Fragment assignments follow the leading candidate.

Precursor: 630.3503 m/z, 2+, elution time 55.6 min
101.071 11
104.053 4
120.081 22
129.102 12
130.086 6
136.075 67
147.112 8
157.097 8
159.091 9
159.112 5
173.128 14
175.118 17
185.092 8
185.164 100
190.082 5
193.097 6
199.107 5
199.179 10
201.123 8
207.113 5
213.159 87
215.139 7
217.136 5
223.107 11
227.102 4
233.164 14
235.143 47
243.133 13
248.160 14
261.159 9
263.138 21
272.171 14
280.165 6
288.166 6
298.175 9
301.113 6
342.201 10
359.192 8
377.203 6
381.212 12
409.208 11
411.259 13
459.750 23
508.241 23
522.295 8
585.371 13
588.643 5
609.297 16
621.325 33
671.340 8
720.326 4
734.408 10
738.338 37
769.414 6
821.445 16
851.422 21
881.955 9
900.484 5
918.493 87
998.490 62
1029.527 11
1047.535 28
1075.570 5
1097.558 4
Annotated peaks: y1 = 147.11; y2 = 248.16; y3 = 377.20; y4 = 508.24; y5 = 621.33; y6 = 734.41; y7 = 821.45; y8 = 918.49; y8^2 = 459.75; y9 = 1047.54; b2 = 213.16; b3 = 342.20; y1-H2O = 129.10; y1-NH3 = 130.09; y3-H2O = 359.19; y8-H2O = 900.48; y9-H2O = 1029.53; a2 = 185.16; int(PS-CO) = 157.10; int(SI-CO) = 173.13; int(PS) = 185.09; int(EP-CO) = 199.11; int(SI) = 201.12; int(LE-CO) = 215.14; int(EP) = 227.10; int(LE) = 243.13; int(PSI-H2O) = 280.17; int(PSI) = 298.18; int(PSIL) = 411.26; int(PSILME) = 671.34; immonium M = 104.05
Match: VLEPSILMETK (secure, 99%)
Chemical formula: C56H98N12O18S
Calculated monoisotopic mass: 1258.6843 Da
Explained intensity: 54%
Bonds covered: 9 of 10
Observed mass: 1258.686 Da

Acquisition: Organism(s): Actinia fragacea. Experimental condition: material: nematocysts; extract: SDT buffer protein extract, trypsin digest. For digestion, trypsin was used. Tandem mass spectra were obtained on Q Exactive HF.